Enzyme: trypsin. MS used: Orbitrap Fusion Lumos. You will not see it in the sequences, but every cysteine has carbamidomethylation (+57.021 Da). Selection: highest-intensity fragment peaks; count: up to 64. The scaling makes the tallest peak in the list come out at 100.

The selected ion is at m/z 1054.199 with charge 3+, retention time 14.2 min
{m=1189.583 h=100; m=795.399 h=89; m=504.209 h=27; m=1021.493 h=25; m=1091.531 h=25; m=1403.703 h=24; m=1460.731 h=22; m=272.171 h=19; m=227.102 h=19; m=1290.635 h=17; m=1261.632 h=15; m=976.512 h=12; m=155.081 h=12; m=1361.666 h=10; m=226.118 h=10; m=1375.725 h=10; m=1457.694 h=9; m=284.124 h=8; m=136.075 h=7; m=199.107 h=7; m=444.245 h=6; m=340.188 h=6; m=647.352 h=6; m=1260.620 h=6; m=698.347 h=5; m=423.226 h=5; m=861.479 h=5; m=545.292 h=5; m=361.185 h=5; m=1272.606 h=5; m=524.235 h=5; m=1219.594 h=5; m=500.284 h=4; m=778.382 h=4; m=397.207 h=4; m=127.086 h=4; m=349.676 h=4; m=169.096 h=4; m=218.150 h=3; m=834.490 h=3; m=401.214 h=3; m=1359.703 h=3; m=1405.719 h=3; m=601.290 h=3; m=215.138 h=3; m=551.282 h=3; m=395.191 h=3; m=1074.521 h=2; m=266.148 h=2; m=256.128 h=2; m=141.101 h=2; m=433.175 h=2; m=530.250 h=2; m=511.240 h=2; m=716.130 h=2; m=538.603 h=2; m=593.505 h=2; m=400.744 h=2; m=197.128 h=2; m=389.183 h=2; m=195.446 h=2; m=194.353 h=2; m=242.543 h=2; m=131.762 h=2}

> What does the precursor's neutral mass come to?
With 1.00728 as the proton mass, (m/z − 1.00728) × 3 = 3159.575 Da.

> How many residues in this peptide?
Residue count: 29.

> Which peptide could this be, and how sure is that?
RETLFTLDDQALGPELTAPAPEPPAEEPR
Estimated confidence: high, 99%

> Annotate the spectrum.
127.09 int. GP-CO, 141.10 int. AP-CO, 155.08 int. GP, 169.10 int. AP, 197.13 int. TL-H2O, 199.11 int. PE-CO, 215.14 int. TL, 227.10 int. PE, 266.15 int. PAP, 272.17 y2, 284.12 int. GPE, 340.19 int. PEL, 349.68 y6^2+, 395.19 int. PAPE, 397.21 int. LGPE, 401.21 y3, 500.28 b4, 524.24 int. PPAEE, 530.25 y4, 601.29 y5, 647.35 b5, 698.35 y6, 778.38 y7-NH3, 795.40 y7, 861.48 b7, 976.51 b8, 1021.49 y9, 1074.52 b9-NH3, 1091.53 b9, 1189.58 y11, 1219.59 b10, 1260.62 y12, 1272.61 b11-H2O, 1290.64 b11, 1361.67 y13, 1375.73 a12, 1403.70 b12, 1460.73 b13

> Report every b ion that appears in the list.
b4, b5, b7, b8, b9, b10, b11, b12 and b13.